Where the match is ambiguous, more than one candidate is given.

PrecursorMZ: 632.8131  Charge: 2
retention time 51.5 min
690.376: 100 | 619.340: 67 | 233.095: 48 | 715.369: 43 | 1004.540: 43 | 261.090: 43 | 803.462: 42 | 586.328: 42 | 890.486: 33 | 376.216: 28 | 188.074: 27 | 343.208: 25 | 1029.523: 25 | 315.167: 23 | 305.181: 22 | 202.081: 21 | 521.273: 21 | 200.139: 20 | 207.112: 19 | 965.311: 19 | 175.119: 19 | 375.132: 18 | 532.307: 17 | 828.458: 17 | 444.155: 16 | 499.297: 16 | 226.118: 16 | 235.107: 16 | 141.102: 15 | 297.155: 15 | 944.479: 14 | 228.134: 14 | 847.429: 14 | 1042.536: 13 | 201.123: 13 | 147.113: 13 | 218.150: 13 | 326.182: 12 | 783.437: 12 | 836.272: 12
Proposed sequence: MENSLASGVASAK (0.99)
Mods: none | Precursor error: -1.0 ppm | Backbone bonds with an ion: 10 of 12 | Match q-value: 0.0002 | Order not fixed by the main ion series: M1-E2, G8-V9
Peak identities: y1 at 147.113; y2-H2O at 200.139; y2-NH3 at 201.123; internal NS at 202.081; y2 at 218.150; internal GVA at 228.134; a2 at 233.095; b2 at 261.090; internal NSL-H2O at 297.155; y3 at 305.181; internal NSL at 315.167; b3 at 375.132; y4 at 376.216; b4-H2O at 444.155; y6 at 532.307; y7 at 619.340; y8 at 690.376; y9 at 803.462; y10 at 890.486; y11 at 1004.540

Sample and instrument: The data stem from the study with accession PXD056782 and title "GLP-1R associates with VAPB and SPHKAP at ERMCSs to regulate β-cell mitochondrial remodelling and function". The sample was obtained from Rattus norvegicus. Protein cleavage by trypsin. Precursors were fragmented using HCD; instrument: Q Exactive.